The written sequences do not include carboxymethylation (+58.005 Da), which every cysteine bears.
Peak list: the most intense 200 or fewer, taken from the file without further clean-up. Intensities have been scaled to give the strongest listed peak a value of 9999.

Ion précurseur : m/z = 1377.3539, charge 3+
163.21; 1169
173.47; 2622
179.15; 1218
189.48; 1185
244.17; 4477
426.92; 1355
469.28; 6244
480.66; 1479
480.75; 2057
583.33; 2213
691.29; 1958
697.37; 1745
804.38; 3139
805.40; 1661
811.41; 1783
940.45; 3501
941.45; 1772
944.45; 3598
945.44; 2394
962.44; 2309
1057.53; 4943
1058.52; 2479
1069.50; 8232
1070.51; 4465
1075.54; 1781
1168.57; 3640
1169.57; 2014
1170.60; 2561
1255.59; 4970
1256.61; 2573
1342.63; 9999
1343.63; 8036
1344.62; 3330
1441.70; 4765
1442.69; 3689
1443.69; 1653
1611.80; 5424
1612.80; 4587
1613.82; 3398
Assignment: ALDEFDLGTILTTDNPDLFINSIGLVSSVEENNNPQPK
Confidence in the match: 90%
Mods: none | Calculated mass: 4129.0379 Da | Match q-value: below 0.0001
Ion assignments: 1342.63 (y12) | 1069.50 (y9) | 1343.63 (y12 iso1) | 469.28 (y4) | 1611.80 (y15) | 1255.59 (y11) | 1057.53 (b10-H2O) | 1441.70 (y13) | 1612.80 (y15 iso1) | 244.17 (y2) | 1070.51 (y9 iso1) | 1442.69 (y13 iso1) | 1168.57 (y10) | 944.45 (b9-H2O) | 940.45 (y8) | 804.38 (b7) | 1256.61 (y11 iso1) | 1170.60 (b11-H2O) | 1058.52 (b10-H2O iso1) | 962.44 (b9) | 583.33 (y5) | 1169.57 (y10 iso1) | 691.29 (b6) | 811.41 (y7) | 1075.54 (b10) | 941.45 (y8 iso1) | 697.37 (y6) | 1443.69 (y13 iso2)

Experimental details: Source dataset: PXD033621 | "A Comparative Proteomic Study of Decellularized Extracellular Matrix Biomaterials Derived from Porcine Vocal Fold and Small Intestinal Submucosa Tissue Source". The sample under study is from Sus scrofa. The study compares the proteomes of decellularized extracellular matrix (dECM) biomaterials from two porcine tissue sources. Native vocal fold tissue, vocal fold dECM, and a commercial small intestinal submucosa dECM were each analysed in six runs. The sample: material: vocal fold; treatment: decellularized. Enzymatic digestion was performed using trypsin. For these measurements the instrument was Orbitrap Fusion.